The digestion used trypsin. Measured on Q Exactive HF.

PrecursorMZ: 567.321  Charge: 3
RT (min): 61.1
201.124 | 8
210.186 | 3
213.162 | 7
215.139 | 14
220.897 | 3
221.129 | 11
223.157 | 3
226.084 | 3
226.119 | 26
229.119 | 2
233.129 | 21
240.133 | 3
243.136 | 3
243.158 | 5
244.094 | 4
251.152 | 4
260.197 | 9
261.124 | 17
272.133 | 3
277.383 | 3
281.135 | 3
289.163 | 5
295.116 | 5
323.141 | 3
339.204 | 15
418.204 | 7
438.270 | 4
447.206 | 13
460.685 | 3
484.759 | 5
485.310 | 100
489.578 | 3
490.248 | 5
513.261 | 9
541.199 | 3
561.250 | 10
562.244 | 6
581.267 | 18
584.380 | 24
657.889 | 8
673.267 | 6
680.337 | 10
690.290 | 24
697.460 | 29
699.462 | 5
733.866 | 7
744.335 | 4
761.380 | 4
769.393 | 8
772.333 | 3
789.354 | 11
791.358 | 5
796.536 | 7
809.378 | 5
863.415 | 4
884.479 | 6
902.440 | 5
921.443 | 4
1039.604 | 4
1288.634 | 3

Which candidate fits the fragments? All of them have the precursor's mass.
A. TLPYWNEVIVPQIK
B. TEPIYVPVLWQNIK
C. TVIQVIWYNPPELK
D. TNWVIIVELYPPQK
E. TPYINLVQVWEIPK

Candidate A, TLPYWNEVIVPQIK.

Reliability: 0.99
Ion assignments: 215.139 = b2; 243.158 = y4^2; 260.197 = y2; 339.204 = int PQI; 438.270 = int IVPQ; 447.206 = int PYW; 485.310 = y4; 561.250 = int PYWN; 584.380 = y5; 690.290 = int PYWNE; 697.460 = y6; 789.354 = int PYWNEV; 796.536 = y7; 1039.604 = y9